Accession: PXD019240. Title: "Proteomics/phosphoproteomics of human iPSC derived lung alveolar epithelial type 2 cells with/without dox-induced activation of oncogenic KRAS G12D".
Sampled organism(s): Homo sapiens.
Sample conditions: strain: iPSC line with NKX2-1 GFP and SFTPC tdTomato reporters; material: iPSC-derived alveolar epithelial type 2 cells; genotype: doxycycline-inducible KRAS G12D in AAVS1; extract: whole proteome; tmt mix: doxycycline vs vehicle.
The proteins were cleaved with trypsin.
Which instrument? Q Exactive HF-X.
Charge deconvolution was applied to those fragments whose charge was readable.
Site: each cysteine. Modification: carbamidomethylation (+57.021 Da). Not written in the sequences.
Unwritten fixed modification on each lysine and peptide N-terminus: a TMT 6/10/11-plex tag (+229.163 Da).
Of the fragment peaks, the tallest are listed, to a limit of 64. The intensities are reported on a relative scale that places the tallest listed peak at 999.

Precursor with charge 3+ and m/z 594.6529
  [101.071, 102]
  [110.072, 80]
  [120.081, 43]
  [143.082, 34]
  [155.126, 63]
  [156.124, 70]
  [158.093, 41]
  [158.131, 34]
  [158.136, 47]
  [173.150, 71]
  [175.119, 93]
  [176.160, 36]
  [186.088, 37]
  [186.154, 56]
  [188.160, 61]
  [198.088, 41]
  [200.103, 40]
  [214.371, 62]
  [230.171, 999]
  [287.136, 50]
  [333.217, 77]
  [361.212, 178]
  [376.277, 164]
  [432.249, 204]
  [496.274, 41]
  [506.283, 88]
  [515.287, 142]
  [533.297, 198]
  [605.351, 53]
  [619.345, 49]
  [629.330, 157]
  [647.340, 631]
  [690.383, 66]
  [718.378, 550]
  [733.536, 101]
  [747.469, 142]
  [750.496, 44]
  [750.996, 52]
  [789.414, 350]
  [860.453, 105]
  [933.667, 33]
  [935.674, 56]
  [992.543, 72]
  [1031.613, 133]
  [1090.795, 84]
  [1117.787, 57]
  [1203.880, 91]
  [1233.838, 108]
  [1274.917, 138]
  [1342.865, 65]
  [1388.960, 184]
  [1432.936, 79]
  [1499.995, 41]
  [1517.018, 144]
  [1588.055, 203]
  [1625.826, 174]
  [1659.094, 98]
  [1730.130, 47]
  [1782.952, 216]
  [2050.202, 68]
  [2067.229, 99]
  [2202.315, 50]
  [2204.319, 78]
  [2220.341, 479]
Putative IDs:
#1 FEVADEDKQSR (confidence 90%)
Mods: only the fixed ones; Elemental formula: C71[13C]8H126N18[15N]2O26; Theoretical neutral mass: 1780.9361 Da; Mass error: +0.4 ppm; Bond coverage: 5 of 10; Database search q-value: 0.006; Protein's organism: Homo sapiens; Stretches of unproven order: F1-E2, A4-D5, E6-D7, K8-S10
Marked peaks:
  [101.071, 102] imm. Q
  [110.072, 80] ?
  [120.081, 43] imm. F
  [143.082, 34] ?
  [155.126, 63] ?
  [156.124, 70] ?
  [158.093, 41] y1-NH3
  [158.131, 34] ?
  [158.136, 47] ?
  [173.150, 71] ?
  [175.119, 93] y1
  [176.160, 36] ?
  [186.088, 37] ?
  [186.154, 56] ?
  [188.160, 61] ?
  [198.088, 41] ?
  [200.103, 40] ?
  [214.371, 62] ?
  [230.171, 999] tag ion
  [287.136, 50] ?
  [333.217, 77] ?
  [361.212, 178] ?
  [376.277, 164] ?
  [432.249, 204] ?
  [496.274, 41] y6 2+
  [506.283, 88] b2
  [515.287, 142] ?
  [533.297, 198] ?
  [605.351, 53] b3
  [619.345, 49] ?
  [629.330, 157] ?
  [647.340, 631] ?
  [690.383, 66] ?
  [718.378, 550] ?
  [733.536, 101] ?
  [747.469, 142] y4
  [750.496, 44] ?
  [750.996, 52] ?
  [789.414, 350] ?
  [860.453, 105] ?
  [933.667, 33] ?
  [935.674, 56] ?
  [992.543, 72] ?
  [1031.613, 133] ?
  [1090.795, 84] ?
  [1117.787, 57] ?
  [1203.880, 91] ?
  [1233.838, 108] ?
  [1274.917, 138] ?
  [1342.865, 65] ?
  [1388.960, 184] ?
  [1432.936, 79] ?
  [1499.995, 41] ?
  [1517.018, 144] ?
  [1588.055, 203] ?
  [1625.826, 174] ?
  [1659.094, 98] ?
  [1730.130, 47] ?
  [1782.952, 216] ?
  [2050.202, 68] ?
  [2067.229, 99] ?
  [2202.315, 50] ?
  [2204.319, 78] ?
  [2220.341, 479] ?